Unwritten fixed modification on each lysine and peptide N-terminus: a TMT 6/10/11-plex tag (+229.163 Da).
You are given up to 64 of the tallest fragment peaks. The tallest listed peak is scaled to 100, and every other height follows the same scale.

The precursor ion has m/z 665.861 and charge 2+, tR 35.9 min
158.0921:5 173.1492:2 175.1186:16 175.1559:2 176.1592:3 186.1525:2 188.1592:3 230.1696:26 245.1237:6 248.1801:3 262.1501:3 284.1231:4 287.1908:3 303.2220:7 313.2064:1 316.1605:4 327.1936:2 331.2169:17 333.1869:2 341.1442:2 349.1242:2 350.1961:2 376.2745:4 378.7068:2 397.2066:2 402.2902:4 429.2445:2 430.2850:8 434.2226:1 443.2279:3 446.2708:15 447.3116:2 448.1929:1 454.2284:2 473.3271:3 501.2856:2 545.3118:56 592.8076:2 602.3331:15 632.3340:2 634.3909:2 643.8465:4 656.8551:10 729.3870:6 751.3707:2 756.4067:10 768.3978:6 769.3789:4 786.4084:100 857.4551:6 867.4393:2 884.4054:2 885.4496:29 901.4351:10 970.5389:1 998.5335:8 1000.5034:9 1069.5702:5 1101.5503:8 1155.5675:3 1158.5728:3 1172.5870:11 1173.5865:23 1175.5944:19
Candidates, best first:
  TVDGPGELASR [confident, 99%]
Modifications: only the fixed ones
Calculated monoisotopic mass: 1329.7091 Da
Intensity explained: 77%
Cleavages seen: 10 of 10
Organism: Drosophila melanogaster
Observed mass: 1329.707 Da
Residues whose order the peaks leave open: none
Explained peaks: {"158.0921": "y1-NH3", "175.1186": "y1", "230.1696": "tag ion", "245.1237": "y2-NH3", "262.1501": "y2", "284.1231": "internal PGE", "303.2220": "a1", "316.1605": "y3-NH3", "331.2169": "b1", "333.1869": "y3", "341.1442": "internal GPGE", "397.2066": "internal PGEL", "402.2902": "a2", "429.2445": "y4-NH3", "430.2850": "b2", "446.2708": "y4", "545.3118": "b3", "602.3331": "b4", "632.3340": "y6", "656.8551": "prec-H2O++", "729.3870": "y7", "756.4067": "b6", "768.3978": "y8-H2O", "769.3789": "y8-NH3", "786.4084": "y8", "857.4551": "a7", "867.4393": "b7-H2O", "884.4054": "y9-NH3", "885.4496": "b7", "901.4351": "y9", "970.5389": "a8", "998.5335": "b8", "1000.5034": "y10", "1069.5702": "b9"}

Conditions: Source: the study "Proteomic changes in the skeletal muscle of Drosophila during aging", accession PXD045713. The specimen is from Drosophila melanogaster. Recorded for this sample: run type: fraction series; strain: w1118; material: thorax (skeletal muscle), male; mixed conditions: age 1 week and 8 weeks; fraction: 3. Enzyme used for proteolysis: trypsin. Fragmentation: HCD; instrument: Orbitrap Fusion.